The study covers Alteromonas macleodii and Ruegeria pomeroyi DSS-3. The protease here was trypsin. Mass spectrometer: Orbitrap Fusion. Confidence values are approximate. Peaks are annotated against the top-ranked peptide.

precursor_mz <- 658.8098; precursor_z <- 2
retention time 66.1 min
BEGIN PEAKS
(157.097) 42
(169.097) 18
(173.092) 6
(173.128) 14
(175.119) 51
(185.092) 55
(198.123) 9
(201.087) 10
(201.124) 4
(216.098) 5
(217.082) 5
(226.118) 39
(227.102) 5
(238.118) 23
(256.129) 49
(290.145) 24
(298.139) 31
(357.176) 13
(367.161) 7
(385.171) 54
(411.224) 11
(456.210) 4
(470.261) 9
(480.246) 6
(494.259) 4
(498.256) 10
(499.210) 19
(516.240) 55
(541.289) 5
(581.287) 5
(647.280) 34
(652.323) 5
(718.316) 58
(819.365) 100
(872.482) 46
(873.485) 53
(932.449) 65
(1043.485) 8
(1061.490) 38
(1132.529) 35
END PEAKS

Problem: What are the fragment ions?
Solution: 175.119 = y1 +R, 290.145 = y2 +D, 516.240 = y4 +PE, 647.280 = y5 +M, 718.316 = y6 +A, 819.365 = y7 +T, 932.449 = y8 +L, 1061.490 = y9 +E, 1132.529 = y10 +A, 185.092 = b2 +SP, 256.129 = b3 +A, 385.171 = b4 +E, 498.256 = b5 +L, 499.210 = y4-NH3, 1043.485 = y9-H2O, 238.118 = b3-H2O, 367.161 = b4-H2O, 480.246 = b5-H2O, 581.287 = b6-H2O, 652.323 = b7-H2O, 157.097 = a2, 357.176 = a4, 470.261 = a5, 169.097 = int PA, 173.092 = int TA, 201.087 = int AE, 227.102 = int PE, 298.139 = int PAE, 411.224 = int PAEL

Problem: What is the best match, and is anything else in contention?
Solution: {"SPAELTAMPEDR": "99%"}